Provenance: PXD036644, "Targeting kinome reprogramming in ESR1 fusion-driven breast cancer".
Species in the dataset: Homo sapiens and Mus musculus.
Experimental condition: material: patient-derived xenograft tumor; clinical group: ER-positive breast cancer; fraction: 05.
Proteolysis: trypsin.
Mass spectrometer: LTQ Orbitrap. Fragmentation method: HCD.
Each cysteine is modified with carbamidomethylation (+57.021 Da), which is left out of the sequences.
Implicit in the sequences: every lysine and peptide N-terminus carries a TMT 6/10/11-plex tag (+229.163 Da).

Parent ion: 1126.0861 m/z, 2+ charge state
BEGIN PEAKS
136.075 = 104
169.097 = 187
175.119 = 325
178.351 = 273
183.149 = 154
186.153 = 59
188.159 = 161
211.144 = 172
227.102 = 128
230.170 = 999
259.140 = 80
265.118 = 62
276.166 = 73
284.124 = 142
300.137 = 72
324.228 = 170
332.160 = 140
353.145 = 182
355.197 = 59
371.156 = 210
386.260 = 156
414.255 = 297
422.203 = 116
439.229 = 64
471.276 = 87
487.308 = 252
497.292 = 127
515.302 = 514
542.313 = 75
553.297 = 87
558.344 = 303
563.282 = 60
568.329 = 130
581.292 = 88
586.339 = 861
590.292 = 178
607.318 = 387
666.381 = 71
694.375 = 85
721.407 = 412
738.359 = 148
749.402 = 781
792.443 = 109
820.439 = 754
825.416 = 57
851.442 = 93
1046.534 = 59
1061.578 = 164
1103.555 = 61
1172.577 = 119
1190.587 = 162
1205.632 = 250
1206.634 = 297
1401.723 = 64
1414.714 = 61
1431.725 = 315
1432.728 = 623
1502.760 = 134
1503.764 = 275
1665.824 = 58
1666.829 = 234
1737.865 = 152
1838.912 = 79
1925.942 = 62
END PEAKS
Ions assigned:
175.119 → y(1)+ +R
276.166 → y(2)+ +T
439.229 → y(3)+ +Y
607.318 → y(5)+ +PA
738.359 → y(6)+ +M
851.442 → y(7)+ +L
1061.578 → y(9)+ +PI
1205.632 → y(11)+ +GS
1431.725 → y(13)+ +PE
1502.760 → y(14)+ +A
1665.824 → y(15)+ +Y
414.255 → b(2)+ +PS
515.302 → b(3)+ +T
586.339 → b(4)+ +A
749.402 → b(5)+ +Y
820.439 → b(6)+ +A
1046.534 → b(8)+ +PE
1103.555 → b(9)+ +G
1190.587 → b(10)+ +S
259.140 → y(2)-NH3+
422.203 → y(3)-NH3+
590.292 → y(5)-NH3+
497.292 → b(3)-H2O+
568.329 → b(4)-H2O+
1172.577 → b(10)-H2O+
386.260 → a(2)+
487.308 → a(3)+
558.344 → a(4)+
721.407 → a(5)+
792.443 → a(6)+
169.097 → AP internal
183.149 → PI-CO internal
211.144 → PI internal
227.102 → PE internal
265.118 → YT internal
284.124 → PEG internal
300.137 → MPA internal
324.228 → PIL internal
332.160 → YAP internal
355.197 → GSPI internal
371.156 → PEGS internal
581.292 → PEGSPI internal
136.075 → Y immonium
230.170 → tag ion
1206.634 → y(11)+ isotope
Candidate: PSTAYAPEGSPILMPAYTR
Reliability: 99%
Theoretical neutral mass: 2250.1557 Da | Precursor error: +0.8 ppm | Matched intensity: 79% | Bonds covered: 14 of 18 | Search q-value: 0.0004 | Residues the ladder does not order: P1-S2, P7-E8, P11-I12, P15-A16